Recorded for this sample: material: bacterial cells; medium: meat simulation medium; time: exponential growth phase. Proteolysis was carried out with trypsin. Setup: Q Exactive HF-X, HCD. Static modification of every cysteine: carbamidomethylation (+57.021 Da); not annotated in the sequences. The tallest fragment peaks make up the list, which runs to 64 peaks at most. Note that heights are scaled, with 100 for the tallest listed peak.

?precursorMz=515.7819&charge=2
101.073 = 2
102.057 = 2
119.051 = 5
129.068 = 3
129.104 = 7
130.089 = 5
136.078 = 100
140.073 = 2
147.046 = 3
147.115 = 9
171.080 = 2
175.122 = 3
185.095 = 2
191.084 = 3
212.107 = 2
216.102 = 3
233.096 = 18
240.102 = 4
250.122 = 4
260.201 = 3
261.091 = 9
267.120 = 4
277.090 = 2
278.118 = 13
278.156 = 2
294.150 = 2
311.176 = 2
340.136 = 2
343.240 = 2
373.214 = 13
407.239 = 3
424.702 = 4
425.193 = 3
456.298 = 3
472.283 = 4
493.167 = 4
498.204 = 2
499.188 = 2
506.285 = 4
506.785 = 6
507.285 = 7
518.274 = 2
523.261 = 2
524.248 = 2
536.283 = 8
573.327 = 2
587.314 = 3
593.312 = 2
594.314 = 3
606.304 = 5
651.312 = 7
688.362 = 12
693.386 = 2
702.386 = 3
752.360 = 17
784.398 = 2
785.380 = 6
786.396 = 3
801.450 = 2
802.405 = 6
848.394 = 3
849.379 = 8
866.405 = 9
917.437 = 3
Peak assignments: {"y1 +K": 147.12, "y3 +PE": 373.21, "y4 +V": 472.28, "y5 +T": 573.33, "y7 +VE": 801.45, "y1-H2O": 129.10, "y1-NH3": 130.09, "b2-H2O": 212.11, "b3-H2O": 311.18, "a1": 101.07, "imm. E": 102.06}
Ranked matches:
1. QTVETVPEK (0.90)
Mods: none
Calculated monoisotopic mass: 1029.5342 Da
Share of listed intensity explained: 13%
Bonds covered: 5 of 8
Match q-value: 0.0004
Source protein: BMC domain-containing protein (BTBSAS_20040, A0A1D2K2J0)
Species: Brochothrix thermosphacta
Residues the ladder does not order: Q1-T2, V3-E4, P7-E8
Probable second peptide in the scan: YNTDEM[+15.9949]IK [z=2] - y2 260.20, b2 278.12, y3 407.24, y4 536.28, y5 651.31, y6 752.36, y7 866.41